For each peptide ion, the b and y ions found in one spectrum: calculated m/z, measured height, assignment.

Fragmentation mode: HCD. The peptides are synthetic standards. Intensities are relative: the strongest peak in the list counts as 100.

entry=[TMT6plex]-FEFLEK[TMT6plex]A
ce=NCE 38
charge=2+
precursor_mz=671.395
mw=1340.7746
#mz;Intensity;label
377.239;62;b1
447.313;70;y2
506.281;100;b2
576.355;42;y3
626.871;36;b6^2
653.350;58;b3
689.440;35;y4
766.434;47;b4
836.508;44;y5
895.476;50;b5
965.551;44;y6

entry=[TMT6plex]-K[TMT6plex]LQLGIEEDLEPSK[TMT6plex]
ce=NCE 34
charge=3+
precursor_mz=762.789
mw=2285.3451
#mz;Intensity;label
280.684;12;y3^2
350.760;3;b2^2
376.276;18;y1
414.789;17;b3^2
463.308;13;y2
471.331;14;b4^2
499.842;29;b5^2
556.384;20;b6^2
560.361;97;y3
587.428;5;b1
620.905;29;b7^2
685.426;18;b8^2
689.403;23;y4
700.512;2;b2
742.940;100;b9^2
799.482;25;b10^2
802.487;11;y5
828.571;4;b3
864.003;40;b11^2
917.514;9;y6
941.655;3;b4
998.676;3;b5
1046.557;4;y7
1111.760;2;b6
1175.599;3;y8
1345.705;2;y10

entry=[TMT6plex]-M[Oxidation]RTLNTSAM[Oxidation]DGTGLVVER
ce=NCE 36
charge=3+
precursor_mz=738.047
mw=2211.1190
#mz;Intensity;label
175.119;56;y1
304.162;8;y2
317.681;2;b3^2
377.206;1;b1
403.230;13;y3
431.244;3;b5^2
473.254;1;y9^2
481.768;4;b6^2
502.298;17;y4
525.284;11;b7^2
560.803;11;b8^2
615.382;7;y5
634.320;4;b9^2
672.404;43;y6
691.834;9;b10^2
720.345;3;b11^2
770.868;3;b12^2
773.452;17;y7
799.379;12;b13^2
830.473;100;y8
855.921;8;b14^2
861.481;1;b5
905.455;4;b15^2
918.468;7;y17^2
945.500;52;y9
954.990;4;b16^2
1049.561;2;b7
1092.535;9;y10
1120.598;2;b8
1163.573;6;y11
1250.604;4;y12
1578.779;1;y15